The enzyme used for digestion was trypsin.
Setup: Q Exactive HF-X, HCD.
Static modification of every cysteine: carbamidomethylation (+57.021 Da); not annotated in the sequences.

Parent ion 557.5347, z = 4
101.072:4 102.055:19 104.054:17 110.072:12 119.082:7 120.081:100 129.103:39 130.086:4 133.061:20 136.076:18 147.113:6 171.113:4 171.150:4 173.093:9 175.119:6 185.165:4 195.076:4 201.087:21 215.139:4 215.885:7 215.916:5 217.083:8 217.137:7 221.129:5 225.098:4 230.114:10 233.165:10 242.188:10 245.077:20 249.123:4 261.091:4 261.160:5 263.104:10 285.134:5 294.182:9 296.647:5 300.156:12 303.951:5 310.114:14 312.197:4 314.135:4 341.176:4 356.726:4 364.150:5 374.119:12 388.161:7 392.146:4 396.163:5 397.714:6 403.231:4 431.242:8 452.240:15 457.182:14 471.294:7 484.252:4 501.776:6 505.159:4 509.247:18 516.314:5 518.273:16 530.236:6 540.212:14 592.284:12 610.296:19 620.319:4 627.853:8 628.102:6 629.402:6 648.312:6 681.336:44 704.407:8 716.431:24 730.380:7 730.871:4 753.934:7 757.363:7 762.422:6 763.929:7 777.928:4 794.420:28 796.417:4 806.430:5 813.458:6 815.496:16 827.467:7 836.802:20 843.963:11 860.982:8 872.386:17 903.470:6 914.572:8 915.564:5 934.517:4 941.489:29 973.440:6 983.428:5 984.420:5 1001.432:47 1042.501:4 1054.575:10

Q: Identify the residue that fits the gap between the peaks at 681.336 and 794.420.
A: Observed difference: 113.084. Matching residue: leucine or isoleucine (L/I). Residue mass: 113.084.

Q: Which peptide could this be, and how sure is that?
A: LKTQPTDEEMLFIYSHFK (very strong)

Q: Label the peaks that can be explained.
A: 101.072 is imm Q; 102.055 is imm E; 104.054 is imm M; 110.072 is imm H; 120.081 is imm F; 129.103 is y1-18; 130.086 is y1-17; 136.076 is imm Y; 147.113 is y1; 242.188 is b2; 294.182 is y2; 314.135 is internal PTD; 341.176 is y5^2; 374.119 is internal DEE; 388.161 is internal YSH; 397.714 is y6^2; 431.242 is y3; 471.294 is b4; 505.159 is internal DEEM; 518.273 is y4; 681.336 is y5; 794.420 is y6; 941.489 is y7; 1042.501 is b9; 1054.575 is y8

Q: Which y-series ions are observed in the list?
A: y1, y2, y3, y4, y5, y6, y7 and y8.

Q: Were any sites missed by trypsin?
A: Yes, 1: after K2.